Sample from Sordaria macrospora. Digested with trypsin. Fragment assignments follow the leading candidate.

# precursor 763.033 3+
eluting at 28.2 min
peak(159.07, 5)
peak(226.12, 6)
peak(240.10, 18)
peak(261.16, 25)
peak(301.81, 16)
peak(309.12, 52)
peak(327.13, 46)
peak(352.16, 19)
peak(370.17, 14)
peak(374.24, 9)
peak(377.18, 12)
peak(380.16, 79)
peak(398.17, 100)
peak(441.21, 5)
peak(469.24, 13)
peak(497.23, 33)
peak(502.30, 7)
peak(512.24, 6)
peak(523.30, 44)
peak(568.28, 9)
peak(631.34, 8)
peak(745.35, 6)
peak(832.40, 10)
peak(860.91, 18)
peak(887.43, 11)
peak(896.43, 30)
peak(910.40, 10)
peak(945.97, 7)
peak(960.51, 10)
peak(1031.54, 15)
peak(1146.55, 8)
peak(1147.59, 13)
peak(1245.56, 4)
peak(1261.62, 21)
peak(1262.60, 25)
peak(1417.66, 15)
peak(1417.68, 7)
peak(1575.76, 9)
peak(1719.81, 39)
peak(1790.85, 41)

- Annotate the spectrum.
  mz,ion
261.16,y2
374.24,y3
502.30,y4
631.34,y5
960.51,y8
1031.54,y9
1261.62,y11
1417.68,y13
1575.76,y15
1719.81,y17
1790.85,y18
240.10,b2
327.13,b3
398.17,b4
497.23,b5
568.28,b6
309.12,b3-H2O
380.16,b4-H2O
910.40,b11-NH3
370.17,a4
469.24,a5

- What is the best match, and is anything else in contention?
  (-17.03)-QQSAVAGSGTGVDDASNKEQINK [almost certain]

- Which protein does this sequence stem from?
  Uncharacterized protein (SMACR_00703, A0A8S8ZWT8), residues 21 to 43.

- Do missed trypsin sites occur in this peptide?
  1 in total, after K18.

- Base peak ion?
  m/z: 398.17 | Ion: b4 | Description: the first 4 residues (QQSA), charge 1+